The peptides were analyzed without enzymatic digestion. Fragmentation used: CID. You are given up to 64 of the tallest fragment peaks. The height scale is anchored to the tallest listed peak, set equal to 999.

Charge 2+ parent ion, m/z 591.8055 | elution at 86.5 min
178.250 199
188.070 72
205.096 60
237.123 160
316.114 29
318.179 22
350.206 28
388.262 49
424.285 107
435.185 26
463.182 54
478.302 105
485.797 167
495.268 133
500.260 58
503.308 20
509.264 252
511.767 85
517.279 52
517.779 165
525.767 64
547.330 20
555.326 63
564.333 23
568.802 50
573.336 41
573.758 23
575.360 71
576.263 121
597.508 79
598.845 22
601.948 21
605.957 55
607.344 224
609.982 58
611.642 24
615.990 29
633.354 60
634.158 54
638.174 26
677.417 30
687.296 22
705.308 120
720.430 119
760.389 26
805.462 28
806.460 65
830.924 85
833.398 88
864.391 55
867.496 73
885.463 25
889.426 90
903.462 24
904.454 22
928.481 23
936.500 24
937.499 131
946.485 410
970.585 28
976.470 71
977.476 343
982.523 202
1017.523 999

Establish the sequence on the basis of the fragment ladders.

The precursor appears at m/z 591.8055 with charge 2+; its neutral mass is 1181.596 Da.

y ladder from the C-terminus, baseline water + proton = 19.018:
y2 237.123: +218.105 = a gap, perhaps A + F
y3 350.206: +113.083 = L/I
y4 478.302: +128.096 = K
y5 607.344: +129.042 = E
y6 720.430: +113.086 = L/I
y7 867.496: +147.066 = F
y8 982.523: +115.027 = D
What is left from the last y ion to MH+: 200.08 = a gap, perhaps A + E, or C + P

From the N-terminus, the b series, with one proton (1.007) as its origin:
b(n) 316.114: +315.107 = a gap, perhaps E + W
b(n) 463.182: +147.068 = F
b(n) 576.263: +113.081 = L/I
b(n) 705.308: +129.045 = E
b(n) 833.398: +128.090 = K
b(n) 946.485: +113.087 = L/I
b(n) 1017.523: +71.038 = A
Whole peptide (MH+, less water) minus the last b ion: 147.07 = F

Partial sequence: (200.08 Da)DFLEKLAF. Any L could be I.

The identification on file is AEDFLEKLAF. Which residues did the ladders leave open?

AE weighs 200.080, for the gap of 200.08.
Its calculated mass is 1181.597 Da, and the precursor gives 1181.596.

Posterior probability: 99%
Identified fragments: {"237.123": "y2", "350.206": "y3", "478.302": "y4", "607.344": "y5", "720.430": "y6", "867.496": "y7", "982.523": "y8", "316.114": "b3", "463.182": "b4", "576.263": "b5", "705.308": "b6", "833.398": "b7", "946.485": "b8", "1017.523": "b9", "509.264": "b9++", "687.296": "b6-H2O", "928.481": "b8-H2O", "500.260": "b9-H2O++", "435.185": "a4"}